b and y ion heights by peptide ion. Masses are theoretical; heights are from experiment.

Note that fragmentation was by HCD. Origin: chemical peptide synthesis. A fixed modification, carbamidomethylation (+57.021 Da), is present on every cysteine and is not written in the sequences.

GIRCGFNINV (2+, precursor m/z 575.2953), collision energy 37
mz[118.086]=5 (y_1) | mz[171.113]=2 (b_2) | mz[232.129]=16 (y_2) | mz[327.214]=9 (b_3) | mz[403.192]=2 (b_7 2+) | mz[459.734]=6 (b_8 2+) | mz[487.245]=3 (b_4) | mz[544.266]=8 (b_5) | mz[663.346]=15 (y_6) | mz[691.334]=21 (b_6)
mz[805.377]=100 (b_7) | mz[918.461]=13 (b_8) | mz[979.478]=2 (y_8) | mz[1032.504]=6 (b_9)

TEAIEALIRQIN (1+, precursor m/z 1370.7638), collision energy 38
mz[133.061]=6 (y_1) | mz[231.098]=44 (b_2) | mz[302.135]=100 (b_3) | mz[415.219]=27 (b_4) | mz[544.261]=23 (b_5) | mz[615.298]=51 (b_6) | mz[728.383]=10 (b_7) | mz[827.510]=20 (y_7) | mz[997.568]=38 (b_9) | mz[1125.626]=18 (b_10)
mz[1140.674]=19 (y_10)

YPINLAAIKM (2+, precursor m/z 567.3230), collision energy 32
mz[150.058]=24 (y_1) | mz[261.123]=61 (b_2) | mz[278.153]=100 (y_2) | mz[374.207]=12 (b_3) | mz[391.237]=18 (y_3) | mz[462.274]=18 (y_4) | mz[485.791]=87 (y_9 2+) | mz[488.250]=14 (b_4) | mz[533.312]=31 (y_5) | mz[601.334]=15 (b_5)
mz[646.396]=17 (y_6) | mz[672.372]=16 (b_6) | mz[743.409]=47 (b_7) | mz[760.439]=76 (y_7) | mz[856.493]=18 (b_8) | mz[873.523]=48 (y_8) | mz[970.575]=34 (y_9)